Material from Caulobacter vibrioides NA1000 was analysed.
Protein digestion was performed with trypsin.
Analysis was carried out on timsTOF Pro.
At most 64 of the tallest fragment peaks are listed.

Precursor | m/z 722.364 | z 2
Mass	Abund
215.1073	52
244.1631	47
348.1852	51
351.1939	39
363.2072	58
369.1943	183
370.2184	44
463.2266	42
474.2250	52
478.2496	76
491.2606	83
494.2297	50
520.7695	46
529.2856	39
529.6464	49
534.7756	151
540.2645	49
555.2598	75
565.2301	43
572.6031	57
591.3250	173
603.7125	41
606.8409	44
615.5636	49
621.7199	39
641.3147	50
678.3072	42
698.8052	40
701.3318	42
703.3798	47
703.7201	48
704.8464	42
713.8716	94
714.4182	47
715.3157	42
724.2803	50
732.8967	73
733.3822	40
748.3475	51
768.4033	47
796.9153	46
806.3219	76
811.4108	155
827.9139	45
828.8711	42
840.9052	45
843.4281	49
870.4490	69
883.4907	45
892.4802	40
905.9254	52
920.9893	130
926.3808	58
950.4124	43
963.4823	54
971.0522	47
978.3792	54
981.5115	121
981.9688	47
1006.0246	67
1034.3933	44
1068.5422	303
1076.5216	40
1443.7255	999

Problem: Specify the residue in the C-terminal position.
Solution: Residue: arginine (R).

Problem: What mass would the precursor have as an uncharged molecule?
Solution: 1442.713 Da. Working: subtract the proton mass 1.00728 from the m/z, then multiply by 2.

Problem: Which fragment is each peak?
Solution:
y3 +HGR	369.1943
y7	811.4108
y9 +GL	981.5115
y9^2	491.2606
y10 +S	1068.5422
y10^2	534.7756
y11^2 +I	591.3250
b4	463.2266
b7 +GLD	748.3475
y9-18	963.4823
a3	348.1852
precursor	1443.7255

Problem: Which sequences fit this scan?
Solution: FDISGLDDVIHGR (prob. 99%)

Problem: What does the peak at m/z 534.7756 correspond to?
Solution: m/z 534.7756 is labelled y10^2, which refers to the last 10 residues (SGLDDVIHGR), charge 2+.

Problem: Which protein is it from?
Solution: MarR/EmrR family transcriptional regulator (CCNA_02289, A0A0H3CBP9), residues 5 to 17.

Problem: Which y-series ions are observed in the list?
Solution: y3, y7, y9, y10 and y11.

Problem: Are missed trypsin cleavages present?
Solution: None present.